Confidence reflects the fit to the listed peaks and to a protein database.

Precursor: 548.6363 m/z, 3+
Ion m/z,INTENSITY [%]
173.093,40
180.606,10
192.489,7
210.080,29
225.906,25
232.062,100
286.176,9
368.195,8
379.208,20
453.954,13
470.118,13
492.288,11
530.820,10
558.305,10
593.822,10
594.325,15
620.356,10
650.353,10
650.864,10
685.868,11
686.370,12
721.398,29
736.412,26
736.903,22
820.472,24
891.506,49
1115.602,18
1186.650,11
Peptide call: TATAIASHAVTQIGFR (0.99)
Formula: C72H118N22O22
Calculated mass: 1642.8791 Da
Matched intensity: 55%
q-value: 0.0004
Measured neutral mass: 1642.887 Da
Explained peaks: 173.093 is b2, 286.176 is int TAI, 368.195 is b8-H2O^2, 379.208 is y3, 492.288 is y4, 558.305 is y10^2, 593.822 is y11^2, 620.356 is y5, 650.353 is y12^2, 685.868 is y13^2, 686.370 is y13^2 M+1, 721.398 is y6, 736.412 is y14^2, 820.472 is y7, 891.506 is y8, 1115.602 is y10, 1186.650 is y11

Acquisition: The study profiles lysine acetylation across the proteome of the Acinetobacter baumannii phage vB_AbaM_DLP3. It compares purified phage particles with phage-infected host cells sampled 15 minutes after infection, and tests several protein solubilisation methods (urea, RapiGest, deoxycholate) to improve coverage. Protease used: trypsin. Acquisition: HCD on Q Exactive HF.